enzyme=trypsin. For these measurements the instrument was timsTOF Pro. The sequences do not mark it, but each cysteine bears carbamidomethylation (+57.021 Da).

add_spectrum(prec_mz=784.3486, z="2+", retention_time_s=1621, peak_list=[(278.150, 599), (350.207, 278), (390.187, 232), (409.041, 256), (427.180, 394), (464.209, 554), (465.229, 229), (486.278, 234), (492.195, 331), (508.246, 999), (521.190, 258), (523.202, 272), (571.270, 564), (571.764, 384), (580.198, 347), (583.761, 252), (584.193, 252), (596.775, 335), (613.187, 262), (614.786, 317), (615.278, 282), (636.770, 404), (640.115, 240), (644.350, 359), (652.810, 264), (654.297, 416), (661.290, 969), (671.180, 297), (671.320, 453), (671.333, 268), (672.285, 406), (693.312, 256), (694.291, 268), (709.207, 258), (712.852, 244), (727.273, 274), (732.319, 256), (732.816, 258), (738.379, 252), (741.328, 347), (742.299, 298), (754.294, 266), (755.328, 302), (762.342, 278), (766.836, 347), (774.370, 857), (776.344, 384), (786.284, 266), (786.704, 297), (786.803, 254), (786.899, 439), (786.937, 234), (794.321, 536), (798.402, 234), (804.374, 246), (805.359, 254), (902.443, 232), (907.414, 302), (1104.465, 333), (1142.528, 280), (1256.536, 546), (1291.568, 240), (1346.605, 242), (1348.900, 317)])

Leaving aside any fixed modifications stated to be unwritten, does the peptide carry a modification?
Yes, report cyclisation to pyroglutamate on the N-terminus.

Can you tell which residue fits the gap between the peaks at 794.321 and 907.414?
For a gap of 113.093, the match is leucine or isoleucine (L/I), with residue mass 113.084.

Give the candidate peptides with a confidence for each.
(-17.03)-QDISPHITNDGEMK
Probability: 0.99
Other candidates: none

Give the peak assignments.
278.150 is y2, 427.180 is b4, 464.209 is y4, 571.270 is y10^2+, 614.786 is y11^2+, 636.770 is b12-H2O^2+, 661.290 is b6, 671.333 is y12^2+, 774.370 is b7, 794.321 is y7, 907.414 is y8